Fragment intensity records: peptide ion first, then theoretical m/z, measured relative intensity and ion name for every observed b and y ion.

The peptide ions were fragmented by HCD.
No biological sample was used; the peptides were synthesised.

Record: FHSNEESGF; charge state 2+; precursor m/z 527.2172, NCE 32
166.0863[1000] [y1],
223.1077[556] [y2],
285.1346[390] [b2],
310.1397[90] [y3],
372.1666[107] [b3],
372.6510[18] [b6++],
486.2096[69] [b4],
615.2521[203] [b5],
744.2947[224] [b6],
831.3268[113] [b7],
888.3483[184] [b8]

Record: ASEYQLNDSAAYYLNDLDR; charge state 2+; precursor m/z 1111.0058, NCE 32
159.0764[158] [b2],
175.1190[797] [y1],
288.1190[554] [b3],
290.1459[112] [y2],
403.2299[640] [y3],
451.1823[366] [b4],
518.2569[195] [y4],
579.2409[324] [b5],
632.2998[404] [y5],
745.3839[650] [y6],
908.4472[1000] [y7],
1071.5105[662] [y8],
1142.5476[690] [y9],
1213.5848[325] [y10],
1300.6168[591] [y11],
1415.6438[438] [y12],
1529.6866[583] [y13],
1642.7708[183] [y14]

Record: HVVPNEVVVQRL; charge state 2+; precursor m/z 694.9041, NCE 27
132.1019[21] [y1],
237.1346[608] [b2],
336.2030[543] [b3],
416.2616[11] [y3],
515.3300[21] [y4],
527.3062[88] [y9++],
576.8404[83] [y10++],
614.3984[21] [y5],
676.3413[51] [b6],
713.4669[26] [y6],
842.5094[12] [y7],
956.5524[25] [y8],
973.5466[13] [b9],
1053.6051[1000] [y9],
1152.6736[611] [y10],
1251.7419[94] [y11]

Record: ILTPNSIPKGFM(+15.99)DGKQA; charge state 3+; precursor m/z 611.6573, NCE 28
218.1135[93] [y2],
227.1754[749] [b2],
328.2231[311] [b3],
346.2085[15] [y3],
403.2299[66] [y4],
435.1947[5] [y8++],
499.2422[6] [y9++],
518.2569[22] [y5],
547.7686[180] [y10++],
604.3106[43] [y11++],
626.3508[12] [b6],
647.8267[106] [y12++],
665.2923[17] [y6],
704.8481[133] [y13++],
739.4349[8] [b7],
744.3818[46] [b14++],
753.3745[1000] [y14++],
803.8983[636] [y15++],
812.3607[6] [y7],
860.4404[113] [y16++],
869.3822[30] [y8],
1094.5299[202] [y10],
1207.6140[8] [y11],
1294.6460[8] [y12],
1408.6890[6] [y13]

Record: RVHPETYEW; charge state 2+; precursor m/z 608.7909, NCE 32
205.0972[373] [y1],
245.6479[26] [b4++],
256.1768[72] [b2],
310.1692[246] [b5++],
334.1397[56] [y2],
360.6930[409] [b6++],
393.2357[1000] [b3],
442.2247[96] [b7++],
490.2885[25] [b4],
497.2031[22] [y3],
506.7460[222] [b8++],
619.3311[285] [b5],
720.3787[340] [b6],
824.3461[113] [y6],
883.4421[386] [b7],
1012.4847[589] [b8]

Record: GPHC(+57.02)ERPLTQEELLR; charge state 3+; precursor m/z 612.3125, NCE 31
155.0815[49] [b2],
175.1190[144] [y1],
288.2030[10] [y2],
292.1404[142] [b3],
369.1610[30] [b6++],
401.2871[45] [y3],
444.7429[10] [y7++],
452.1711[27] [b4],
474.2294[19] [b8++],
524.7533[14] [b9++],
530.3297[69] [y4],
549.8113[17] [y9++],
581.2137[11] [b5],
588.7826[23] [b10++],
627.8619[103] [y10++],
653.3038[14] [b11++],
659.3723[79] [y5],
692.3832[300] [y11++],
717.8251[62] [b12++],
772.3985[1000] [y12++],
774.3672[32] [b13++],
787.4308[58] [y6],
840.9279[442] [y13++],
888.4785[61] [y7],
947.4516[10] [b8],
1098.6154[68] [y9]

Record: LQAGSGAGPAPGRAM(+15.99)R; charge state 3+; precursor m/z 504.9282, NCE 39
175.1190[541] [y1],
242.1499[917] [b2],
313.1870[122] [b3],
352.1870[30] [y6++],
436.2320[89] [y8++],
464.7427[378] [y9++],
500.2613[116] [y10++],
528.7720[317] [y11++],
560.7965[38] [b13++],
572.2880[112] [y12++],
596.3151[79] [b14++],
600.7988[460] [y13++],
636.3173[1000] [y14++],
700.3466[74] [y15++]

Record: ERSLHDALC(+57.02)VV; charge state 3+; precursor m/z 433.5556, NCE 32
118.0863[211] [y1],
217.1547[26] [y2],
312.1666[57] [b5++],
369.6801[648] [b6++],
405.1987[1000] [b7++],
461.7407[189] [b8++],
486.2671[51] [b4],
541.7560[58] [b9++],
623.3260[53] [b5],
738.3529[66] [b6],
809.3900[120] [b7],
922.4741[108] [b8]

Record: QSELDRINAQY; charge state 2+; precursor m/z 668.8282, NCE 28
182.0812[1000] [y1],
216.0979[173] [b2],
310.1397[307] [y2],
345.1405[201] [b3],
478.7434[117] [b8++],
514.2620[269] [b9++],
578.2913[178] [b10++],
729.3526[138] [b6],
764.4050[184] [y6],
879.4319[301] [y7],
956.4796[304] [b8],
992.5160[414] [y8],
1027.5167[497] [b9],
1121.5586[451] [y9],
1155.5753[244] [b10],
1208.5906[259] [y10]

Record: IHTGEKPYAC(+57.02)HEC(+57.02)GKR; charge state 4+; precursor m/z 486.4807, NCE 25
175.1190[43] [y1],
251.1503[259] [b2],
325.1580[20] [y5++],
352.1979[22] [b3],
360.2354[20] [y3],
426.5220[237] [y10+++],
475.2190[20] [b12+++],
509.2213[58] [y8++],
520.2661[48] [y4],
531.2416[66] [y13+++],
538.2620[30] [b5],
564.9242[1000] [y14+++],
590.2680[30] [b15+++],
590.7529[98] [y9++],
610.6105[129] [y15+++],
639.2794[239] [y10++],
647.8035[18] [b11++],
649.3086[23] [y5],
666.3569[33] [b6],
796.3588[17] [y13++]

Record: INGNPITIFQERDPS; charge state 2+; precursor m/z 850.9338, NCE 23
203.1026[373] [y2],
228.1343[221] [b2],
285.1557[120] [b3],
318.1296[62] [y3],
399.1987[558] [b4],
474.2307[107] [y4],
496.2458[314] [y8++],
603.2733[175] [y5],
609.3355[277] [b6],
651.8381[467] [y11++],
692.3726[90] [b12++],
710.3832[109] [b7],
731.3318[301] [y6],
749.8860[181] [b13++],
794.3917[226] [y14++],
798.4125[66] [b14++],
823.4672[182] [b8],
878.4003[1000] [y7],
991.4843[340] [y8],
1092.5320[618] [y9],
1098.5942[69] [b10],
1205.6161[99] [y10],
1302.6688[969] [y11],
1473.7333[82] [y13],
1498.7649[105] [b13]

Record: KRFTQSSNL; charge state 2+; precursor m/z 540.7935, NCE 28
132.1019[104] [y1],
246.1448[344] [y2],
285.2033[63] [b2],
331.1927[17] [b5++],
333.1768[71] [y3],
374.7086[60] [b6++],
418.2247[151] [b7++],
420.2089[69] [y4],
432.2718[28] [b3],
475.2462[1000] [b8++],
533.3195[74] [b4],
548.2675[35] [y5],
649.3151[17] [y6],
661.3780[322] [b5],
748.4100[182] [b6],
796.3835[21] [y7],
835.4421[374] [b7],
949.4850[208] [b8],
952.4847[57] [y8]

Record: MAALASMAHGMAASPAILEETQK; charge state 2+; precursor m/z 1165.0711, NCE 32
147.1128[207] [y1],
203.0849[162] [b2],
274.1220[881] [b3],
275.1714[282] [y2],
376.2191[768] [y3],
387.2061[238] [b4],
458.2432[225] [b5],
505.2617[591] [y4],
545.2752[229] [b6],
634.3043[584] [y5],
651.2936[151] [b14++],
676.3157[167] [b7],
735.3386[171] [b16++],
747.3883[1000] [y6],
791.8806[258] [b17++],
791.8983[258] [y15++],
827.4169[66] [y16++],
848.4226[94] [b18++],
860.4724[153] [y7],
884.4117[408] [b9],
931.5095[65] [y8],
936.4531[167] [y18++],
941.4332[449] [b10],
971.9717[196] [y19++],
1028.5623[724] [y9],
1064.0322[84] [y21++],
1072.4736[496] [b11],
1115.5942[473] [y10],
1143.5107[437] [b12],
1186.6313[308] [y11],
1214.5479[477] [b13],
1257.6685[317] [y12],
1301.5800[614] [b14],
1388.7090[175] [y13],
1445.7305[672] [y14],
1582.7539[766] [b17],
1582.7894[766] [y15],
1653.8265[258] [y16],
1695.8379[171] [b18],
1784.8669[128] [y17],
1824.8805[112] [b19],
1871.8990[125] [y18]